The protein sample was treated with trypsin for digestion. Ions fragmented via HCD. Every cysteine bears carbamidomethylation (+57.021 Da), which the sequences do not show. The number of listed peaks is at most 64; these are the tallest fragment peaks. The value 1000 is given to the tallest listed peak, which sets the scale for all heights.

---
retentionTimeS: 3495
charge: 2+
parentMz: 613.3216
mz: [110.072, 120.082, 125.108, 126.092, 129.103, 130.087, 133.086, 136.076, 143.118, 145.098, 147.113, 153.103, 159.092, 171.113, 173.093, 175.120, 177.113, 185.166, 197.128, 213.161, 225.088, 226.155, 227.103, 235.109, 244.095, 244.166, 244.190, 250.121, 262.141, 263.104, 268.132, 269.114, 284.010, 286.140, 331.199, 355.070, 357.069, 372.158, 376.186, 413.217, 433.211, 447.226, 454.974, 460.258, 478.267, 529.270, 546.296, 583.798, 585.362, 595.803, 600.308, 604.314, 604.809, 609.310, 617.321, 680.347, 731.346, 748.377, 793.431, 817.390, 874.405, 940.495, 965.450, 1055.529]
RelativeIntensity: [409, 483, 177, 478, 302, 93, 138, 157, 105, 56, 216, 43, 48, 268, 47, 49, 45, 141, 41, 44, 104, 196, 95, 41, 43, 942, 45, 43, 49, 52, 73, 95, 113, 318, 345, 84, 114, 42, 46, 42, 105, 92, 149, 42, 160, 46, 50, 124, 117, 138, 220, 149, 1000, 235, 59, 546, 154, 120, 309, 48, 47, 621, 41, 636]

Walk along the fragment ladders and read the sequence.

Charge 2+ and m/z 613.3216 put the neutral mass of the precursor at 1224.629 Da.

y series from the C-terminal end, starting value H2O + H+ (19.018):
y1 147.113: +128.095 = K
y2 244.166: +97.053 = P
y3 331.199: +87.033 = S
y4 478.267: +147.068 = F
y5 609.310: +131.043 = M
y6 680.347: +71.037 = A
y7 793.431: +113.084 = L/I
y8 940.495: +147.064 = F
y9 1055.529: +115.034 = D
Whole peptide (MH+) minus the last y ion: 170.11 = possibly A + V, or G + L/I

Start at 1.007 (a proton) and follow the b series from the N-terminus:
b 171.113: +170.106 = possibly A + V, or G + L/I
b 286.140: +115.027 = D
b 433.211: +147.071 = F
b 546.296: +113.085 = L/I
b 748.377: +202.081 = possibly A + M, or T + T

Together the steps give [170.106 Da]DFLAMFSPK, with each open stretch written as its mass. I and L are not distinguished.

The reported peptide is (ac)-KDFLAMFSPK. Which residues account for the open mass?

170.106: (ac)-K, 170.106 by calculation
Its calculated mass is 1224.621 Da, and the precursor gives 1224.629.

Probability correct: 99%
Explained peaks: y1 +K at 147.113 | y2 +P at 244.166 | y3 +S at 331.199 | y4 +F at 478.267 | y5 +M at 609.310 | y6 +A at 680.347 | y7 +L at 793.431 | y8 +F at 940.495 | y9 +D at 1055.529 | b1 +(ac)-K at 171.113 | b2 +D at 286.140 | b3 +F at 433.211 | b4 +L at 546.296 | b6 +AM at 748.377 | y1-H2O at 129.103 | y1-NH3 at 130.087 | y2-H2O at 226.155 | y4-H2O at 460.258 | b2-H2O at 268.132 | b2-NH3 at 269.114 | b4-NH3 at 529.270 | b5-NH3 at 600.308 | b6-NH3 at 731.346 | b8-NH3 at 965.450 | a1 at 143.118 | parent-H2O++ at 604.314 | parent-NH3++ at 604.809 | internal FS at 235.109 | internal DF at 263.104 | internal DFL at 376.186 | internal DFLA at 447.226 | imm F at 120.082